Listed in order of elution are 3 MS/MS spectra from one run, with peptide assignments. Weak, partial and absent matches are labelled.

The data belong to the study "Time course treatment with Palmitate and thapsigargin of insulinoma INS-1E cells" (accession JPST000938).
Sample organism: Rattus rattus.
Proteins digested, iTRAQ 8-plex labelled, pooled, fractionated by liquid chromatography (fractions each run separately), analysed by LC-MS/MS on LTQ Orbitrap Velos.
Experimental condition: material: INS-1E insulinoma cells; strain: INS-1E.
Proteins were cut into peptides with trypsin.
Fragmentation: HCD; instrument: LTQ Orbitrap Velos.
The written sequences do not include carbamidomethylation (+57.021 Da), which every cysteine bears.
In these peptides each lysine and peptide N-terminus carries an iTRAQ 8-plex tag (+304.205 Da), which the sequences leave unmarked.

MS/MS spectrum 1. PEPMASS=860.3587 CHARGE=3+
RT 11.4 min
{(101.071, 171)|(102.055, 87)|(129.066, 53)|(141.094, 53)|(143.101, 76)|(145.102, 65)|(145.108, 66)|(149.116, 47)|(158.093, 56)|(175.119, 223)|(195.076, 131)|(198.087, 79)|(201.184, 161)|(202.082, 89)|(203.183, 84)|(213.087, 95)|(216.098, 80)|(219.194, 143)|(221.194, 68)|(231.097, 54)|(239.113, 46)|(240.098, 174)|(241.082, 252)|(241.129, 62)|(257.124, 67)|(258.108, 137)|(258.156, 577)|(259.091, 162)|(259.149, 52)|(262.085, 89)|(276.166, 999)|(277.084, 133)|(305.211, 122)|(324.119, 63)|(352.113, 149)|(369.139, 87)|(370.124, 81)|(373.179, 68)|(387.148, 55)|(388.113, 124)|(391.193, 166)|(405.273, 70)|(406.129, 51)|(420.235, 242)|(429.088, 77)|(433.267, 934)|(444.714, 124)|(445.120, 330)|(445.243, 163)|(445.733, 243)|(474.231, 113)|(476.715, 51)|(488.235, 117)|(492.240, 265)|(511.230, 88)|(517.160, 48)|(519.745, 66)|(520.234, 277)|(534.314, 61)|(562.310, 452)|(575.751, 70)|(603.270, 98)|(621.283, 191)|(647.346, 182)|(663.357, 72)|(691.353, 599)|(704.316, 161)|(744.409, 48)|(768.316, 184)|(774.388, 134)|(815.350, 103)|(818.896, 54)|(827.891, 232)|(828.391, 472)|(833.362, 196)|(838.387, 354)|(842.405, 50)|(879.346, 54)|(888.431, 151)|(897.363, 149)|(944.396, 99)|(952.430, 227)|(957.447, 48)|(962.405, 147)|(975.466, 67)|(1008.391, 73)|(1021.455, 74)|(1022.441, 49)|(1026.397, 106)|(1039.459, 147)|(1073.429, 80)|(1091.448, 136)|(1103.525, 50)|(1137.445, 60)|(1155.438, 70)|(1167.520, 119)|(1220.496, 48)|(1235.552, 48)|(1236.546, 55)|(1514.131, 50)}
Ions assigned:
175.119,y1 +R
276.166,y2 +T
391.193,y3 +D
492.240,y4 +T
621.283,y5 +E
768.316,y6 +M[Oxidation]
897.363,y7 +E
1026.397,y8 +E
1155.438,y9 +E
433.267,b1 +Q
562.310,b2 +E
691.353,b3 +E
838.387,b4 +M[Oxidation]
952.430,b5 +N
1039.459,b6 +S
1167.520,b7 +Q
158.093,y1-NH3
258.156,y2-H2O
373.179,y3-H2O
474.231,y4-H2O
603.270,y5-H2O
704.316,y6-CH4SO
833.362,y7-CH4SO
879.346,y7-H2O
962.405,y8-CH4SO
1008.391,y8-H2O
1091.448,y9-CH4SO
1137.445,y9-H2O
1220.496,y10-CH4SO
774.388,b4-CH4SO
888.431,b5-CH4SO
975.466,b6-CH4SO
1021.455,b6-H2O
1022.441,b6-NH3
1103.525,b7-CH4SO
405.273,a1
534.314,a2
663.357,a3
198.087,int SQ-H2O
202.082,int NS
213.087,int ET-H2O
216.098,int SQ
231.097,int ET
240.098,int QE-H2O
241.082,int EE-H2O
257.124,int QQ
258.108,int QE
259.091,int EE
262.085,int M[Oxidation]N
277.084,int EM[Oxidation]
369.139,int QEE-H2O
387.148,int QEE
388.113,int EEM[Oxidation]-H2O
406.129,int EEM[Oxidation]
101.071,imm Q
102.055,imm E
305.211,whole tag
Proposed sequence: QEEM[Oxidation]NSQQEEEEM[Oxidation]ETDTR
Conf.: 99%

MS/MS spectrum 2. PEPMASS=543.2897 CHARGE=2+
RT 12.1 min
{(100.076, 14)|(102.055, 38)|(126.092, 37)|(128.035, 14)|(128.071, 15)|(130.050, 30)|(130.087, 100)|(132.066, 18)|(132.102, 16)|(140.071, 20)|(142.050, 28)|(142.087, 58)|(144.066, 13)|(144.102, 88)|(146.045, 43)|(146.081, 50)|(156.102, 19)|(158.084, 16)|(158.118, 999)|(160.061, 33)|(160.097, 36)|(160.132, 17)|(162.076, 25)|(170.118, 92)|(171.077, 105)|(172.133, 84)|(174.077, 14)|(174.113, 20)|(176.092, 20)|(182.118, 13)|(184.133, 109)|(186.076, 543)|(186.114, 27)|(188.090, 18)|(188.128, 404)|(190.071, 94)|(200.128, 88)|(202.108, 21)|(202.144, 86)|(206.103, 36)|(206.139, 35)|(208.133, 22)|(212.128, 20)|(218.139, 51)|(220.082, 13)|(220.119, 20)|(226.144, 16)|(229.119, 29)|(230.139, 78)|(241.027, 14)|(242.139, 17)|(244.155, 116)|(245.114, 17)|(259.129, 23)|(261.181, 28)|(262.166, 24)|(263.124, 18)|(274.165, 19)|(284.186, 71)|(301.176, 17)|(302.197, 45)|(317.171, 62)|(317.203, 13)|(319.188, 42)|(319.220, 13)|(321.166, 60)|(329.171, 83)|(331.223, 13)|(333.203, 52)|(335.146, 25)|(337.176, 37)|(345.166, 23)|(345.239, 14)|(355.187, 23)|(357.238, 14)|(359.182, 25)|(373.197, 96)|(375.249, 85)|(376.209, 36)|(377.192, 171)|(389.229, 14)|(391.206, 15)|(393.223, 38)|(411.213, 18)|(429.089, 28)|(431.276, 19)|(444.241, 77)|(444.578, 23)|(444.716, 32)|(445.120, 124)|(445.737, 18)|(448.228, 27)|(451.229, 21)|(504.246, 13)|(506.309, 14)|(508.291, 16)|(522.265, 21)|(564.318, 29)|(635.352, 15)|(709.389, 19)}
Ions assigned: nothing assigned
Proposed sequence: unidentified

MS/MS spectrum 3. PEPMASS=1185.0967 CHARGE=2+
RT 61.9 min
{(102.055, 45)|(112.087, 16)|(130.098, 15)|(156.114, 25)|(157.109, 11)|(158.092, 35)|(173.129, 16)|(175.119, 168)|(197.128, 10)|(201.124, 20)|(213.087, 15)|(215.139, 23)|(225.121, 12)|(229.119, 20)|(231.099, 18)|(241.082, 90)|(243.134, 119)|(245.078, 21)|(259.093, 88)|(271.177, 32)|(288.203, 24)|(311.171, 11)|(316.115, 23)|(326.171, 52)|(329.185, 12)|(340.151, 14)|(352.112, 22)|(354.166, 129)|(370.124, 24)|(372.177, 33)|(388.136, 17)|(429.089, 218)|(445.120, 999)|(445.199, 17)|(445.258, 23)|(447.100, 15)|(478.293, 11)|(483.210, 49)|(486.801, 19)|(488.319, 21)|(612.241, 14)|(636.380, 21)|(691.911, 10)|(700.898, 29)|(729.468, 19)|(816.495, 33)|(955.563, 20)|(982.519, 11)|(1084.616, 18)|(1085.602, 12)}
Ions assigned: nothing assigned
Proposed sequence: no reliable match